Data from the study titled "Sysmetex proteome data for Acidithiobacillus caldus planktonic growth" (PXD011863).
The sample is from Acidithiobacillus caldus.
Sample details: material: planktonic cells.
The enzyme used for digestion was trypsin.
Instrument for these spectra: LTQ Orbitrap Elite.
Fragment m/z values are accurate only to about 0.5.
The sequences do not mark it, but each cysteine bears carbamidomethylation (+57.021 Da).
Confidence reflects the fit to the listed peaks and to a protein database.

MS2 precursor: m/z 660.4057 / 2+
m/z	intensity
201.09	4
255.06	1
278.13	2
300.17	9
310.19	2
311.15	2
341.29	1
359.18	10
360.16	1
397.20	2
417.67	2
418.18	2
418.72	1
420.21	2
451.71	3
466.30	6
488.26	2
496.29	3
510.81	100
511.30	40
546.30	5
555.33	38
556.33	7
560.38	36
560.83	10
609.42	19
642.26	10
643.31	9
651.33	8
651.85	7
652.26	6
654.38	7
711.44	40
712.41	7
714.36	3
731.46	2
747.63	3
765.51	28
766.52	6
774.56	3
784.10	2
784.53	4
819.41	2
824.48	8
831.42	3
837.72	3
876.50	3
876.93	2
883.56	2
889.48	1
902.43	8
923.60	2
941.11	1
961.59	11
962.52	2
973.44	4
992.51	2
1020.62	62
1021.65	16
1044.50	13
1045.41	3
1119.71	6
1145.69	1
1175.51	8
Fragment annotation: b2 at 201.09 | b3 at 300.17 | y3 at 359.18 | y3 M+1 at 360.16 | b4 at 397.20 | b5 at 496.29 | y10^2 at 510.81 | y5 at 555.33 | y5 M+1 at 556.33 | y11^2 at 560.38 | b6 at 609.42 | y6 at 654.38 | y7 at 711.44 | y7 M+1 at 712.41 | b8 at 765.51 | b8 M+1 at 766.52 | y8 at 824.48 | b10 at 961.59 | b10 M+1 at 962.52 | y10 at 1020.62 | y10 M+1 at 1021.65 | y11 at 1119.71 | b12 at 1145.69
Best candidate: TVVPVLGVPVPSR [0.99]
Modified residues: none; Theoretical neutral mass: 1318.7973 Da; Precursor mass error: -0.3 ppm; Matched intensity: 68%; Bonds covered: 9 of 12; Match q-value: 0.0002; Protein: N5-carboxyaminoimidazole ribonucleotide mutase (purE, A0A1E7YIJ5); Location: 80-92; Taxon: Acidithiobacillus caldus; Measured neutral mass: 1318.797 Da